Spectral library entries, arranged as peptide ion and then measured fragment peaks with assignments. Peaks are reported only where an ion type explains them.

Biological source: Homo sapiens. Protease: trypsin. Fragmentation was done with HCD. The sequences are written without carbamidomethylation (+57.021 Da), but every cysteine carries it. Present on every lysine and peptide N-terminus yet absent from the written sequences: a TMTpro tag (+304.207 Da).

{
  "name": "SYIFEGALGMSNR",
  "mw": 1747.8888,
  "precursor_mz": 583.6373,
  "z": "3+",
  "MZ": [120.081,136.075,158.092,175.119,272.137,305.216,334.139,359.168,364.252,376.193,392.248,507.234,527.316,537.301,555.311,564.255,640.404,668.395,677.337,748.375,805.397,815.465,934.436,1001.528,1072.563],
  "i": [1.00,0.26,0.04,0.14,0.05,0.12,0.06,0.03,0.04,0.07,0.42,0.10,0.16,0.09,0.82,0.51,0.08,0.62,0.16,0.05,0.21,0.20,0.08,0.08,0.05],
  "assignment": ["imm(F)","imm(Y)","y1-NH3","y1","y2-NH3","whole tag","int(FEG)","y3-NH3","a1","y3","b1","y4","a2","b2-H2O","b2","y5","a3","b3","y6","y7","y8","b4","y9","b6","b7"]
}
Reliability: 99%

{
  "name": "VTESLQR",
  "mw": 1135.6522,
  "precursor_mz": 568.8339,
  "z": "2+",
  "MZ": [112.087,157.108,158.092,175.119,243.146,286.151,300.120,303.177,305.214,318.129,376.291,404.284,503.292,505.333,559.826,560.320,606.384,632.333,634.377,703.397,721.407,733.384,806.498,816.485,834.493],
  "i": [0.09,0.04,0.19,1.00,0.03,0.11,0.04,0.12,0.14,0.03,0.13,0.33,0.21,0.04,0.05,0.06,0.06,0.04,0.11,0.09,0.17,0.09,0.07,0.07,0.22],
  "assignment": ["imm(R-NH3)","y1-H2O","y1-NH3","y1","y4-H2O^2","y2-NH3","int(TES-H2O)","y2","whole tag","int(TES)","a1","b1","y4","b2","prec-H2O^2","prec-NH3^2","a3","y5","b3","b4-H2O","b4","y6","a5","b5-H2O","b5"]
}
Reliability: 98%